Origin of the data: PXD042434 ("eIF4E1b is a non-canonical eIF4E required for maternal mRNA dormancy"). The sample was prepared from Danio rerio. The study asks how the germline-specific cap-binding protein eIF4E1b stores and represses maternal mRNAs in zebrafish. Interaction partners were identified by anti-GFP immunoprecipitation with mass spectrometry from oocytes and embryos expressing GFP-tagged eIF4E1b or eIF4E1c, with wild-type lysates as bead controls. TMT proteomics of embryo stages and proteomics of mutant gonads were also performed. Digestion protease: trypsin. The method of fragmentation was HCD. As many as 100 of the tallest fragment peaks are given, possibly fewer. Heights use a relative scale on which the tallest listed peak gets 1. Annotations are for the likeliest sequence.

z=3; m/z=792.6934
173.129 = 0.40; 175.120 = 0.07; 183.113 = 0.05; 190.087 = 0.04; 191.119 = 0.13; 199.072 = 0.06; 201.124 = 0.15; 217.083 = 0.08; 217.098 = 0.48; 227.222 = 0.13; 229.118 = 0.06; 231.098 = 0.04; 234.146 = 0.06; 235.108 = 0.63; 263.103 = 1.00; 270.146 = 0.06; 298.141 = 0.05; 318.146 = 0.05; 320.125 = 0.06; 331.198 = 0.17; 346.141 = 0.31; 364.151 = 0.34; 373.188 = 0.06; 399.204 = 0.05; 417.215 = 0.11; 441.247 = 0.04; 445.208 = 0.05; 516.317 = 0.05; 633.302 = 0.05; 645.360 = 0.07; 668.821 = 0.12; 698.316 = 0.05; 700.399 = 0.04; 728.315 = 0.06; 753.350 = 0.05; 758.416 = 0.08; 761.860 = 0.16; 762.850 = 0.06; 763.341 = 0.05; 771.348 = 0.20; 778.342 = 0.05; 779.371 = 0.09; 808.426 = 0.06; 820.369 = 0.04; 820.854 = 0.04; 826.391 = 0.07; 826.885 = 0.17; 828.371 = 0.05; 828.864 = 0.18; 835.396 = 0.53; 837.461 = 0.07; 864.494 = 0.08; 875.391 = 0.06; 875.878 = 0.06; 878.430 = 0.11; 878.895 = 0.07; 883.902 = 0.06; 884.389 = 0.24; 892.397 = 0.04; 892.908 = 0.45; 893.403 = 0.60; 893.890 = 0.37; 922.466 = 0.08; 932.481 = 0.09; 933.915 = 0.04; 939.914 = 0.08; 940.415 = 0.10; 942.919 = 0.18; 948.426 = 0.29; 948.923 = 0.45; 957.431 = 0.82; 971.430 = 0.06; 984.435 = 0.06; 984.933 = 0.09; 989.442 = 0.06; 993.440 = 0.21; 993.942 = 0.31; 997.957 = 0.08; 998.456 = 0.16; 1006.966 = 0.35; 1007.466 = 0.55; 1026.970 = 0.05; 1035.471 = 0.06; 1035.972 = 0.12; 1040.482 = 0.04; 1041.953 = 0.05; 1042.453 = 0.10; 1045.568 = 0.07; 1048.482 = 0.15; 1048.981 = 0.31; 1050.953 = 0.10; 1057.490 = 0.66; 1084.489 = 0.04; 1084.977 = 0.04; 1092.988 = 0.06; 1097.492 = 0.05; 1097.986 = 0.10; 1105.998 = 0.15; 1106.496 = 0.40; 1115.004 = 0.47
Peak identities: none made
ID: unknown